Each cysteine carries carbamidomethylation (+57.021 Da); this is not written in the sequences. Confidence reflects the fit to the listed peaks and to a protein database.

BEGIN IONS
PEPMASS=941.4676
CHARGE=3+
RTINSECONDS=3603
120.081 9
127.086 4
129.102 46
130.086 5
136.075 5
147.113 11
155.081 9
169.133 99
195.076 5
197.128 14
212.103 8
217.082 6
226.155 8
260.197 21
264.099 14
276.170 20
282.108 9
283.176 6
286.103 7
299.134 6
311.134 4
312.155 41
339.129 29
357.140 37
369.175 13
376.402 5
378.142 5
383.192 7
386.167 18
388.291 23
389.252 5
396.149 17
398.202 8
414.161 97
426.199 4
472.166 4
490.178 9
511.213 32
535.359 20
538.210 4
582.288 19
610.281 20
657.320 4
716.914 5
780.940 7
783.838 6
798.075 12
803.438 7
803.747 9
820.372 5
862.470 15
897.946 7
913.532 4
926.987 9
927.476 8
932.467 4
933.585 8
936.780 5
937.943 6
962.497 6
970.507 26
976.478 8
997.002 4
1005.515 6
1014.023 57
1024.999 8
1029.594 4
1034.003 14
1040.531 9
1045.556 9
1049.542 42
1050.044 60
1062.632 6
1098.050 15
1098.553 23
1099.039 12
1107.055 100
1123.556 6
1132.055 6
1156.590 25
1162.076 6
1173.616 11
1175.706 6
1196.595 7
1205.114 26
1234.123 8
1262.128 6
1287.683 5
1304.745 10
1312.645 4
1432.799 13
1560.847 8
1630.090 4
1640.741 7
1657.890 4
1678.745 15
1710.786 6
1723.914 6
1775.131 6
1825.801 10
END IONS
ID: [Gln->pyro-Glu]-QTSGGPVDASSEYQQELERELFKLK, probability 0.99
Modifications: cyclisation to pyroglutamate on the N-terminus | Elemental formula: C123H192N32O44 | Precursor mass error: +1.4 ppm | Share of listed intensity explained: 77% | Bond coverage: 20 of 24 | Precursor neutral mass: 2821.381 Da
Fragment annotation: 120.081 [imm(F)] | 127.086 [int. GP-CO] | 129.102 [y1-H2O] | 130.086 [y1-NH3] | 136.075 [imm(Y)] | 147.113 [y1] | 155.081 [int. GP] | 169.133 [int. PV-CO] | 195.076 [b2-H2O] | 197.128 [int. PV] | 212.103 [int. GGP] | 217.082 [int. SE] | 260.197 [y2] | 276.170 [int. FK] | 282.108 [b3-H2O] | 299.134 [int. SGGP] | 312.155 [int. PVD] | 339.129 [b4-H2O] | 357.140 [b4] | 369.175 [int. GPVD] | 383.192 [int. PVDA] | 386.167 [a5] | 388.291 [y3] | 389.252 [int. LFK] | 396.149 [b5-H2O] | 414.161 [b5] | 511.213 [b6] | 535.359 [y4] | 582.288 [a7] | 610.281 [b7] | 716.914 [y11++] | 780.940 [y12++] | 862.470 [y13++] | 926.987 [y14++] | 933.585 [y7] | 970.507 [y15++] | 1005.515 [y16-NH3++] | 1014.023 [y16++] | 1040.531 [y17-H2O++] | 1049.542 [y17++] | 1050.044 [y17++ isotope] | 1062.632 [y8] | 1098.050 [y18-H2O++] | 1098.553 [y18-H2O++ isotope] | 1107.055 [y18++] | 1156.590 [y19++] | 1175.706 [y9] | 1196.595 [y20-NH3++] | 1205.114 [y20++] | 1262.128 [y22++] | 1304.745 [y10] | 1432.799 [y11]

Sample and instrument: Species sampled: Homo sapiens. Recorded for this sample: clinical group: histologically normal; time: fetal; material: testis; extract: basic reversed-phase peptide fractionation; method: basic reversed-phase fractionation, LTQ Orbitrap Elite; fraction: 05. Digest: trypsin. Peptides were fragmented with HCD.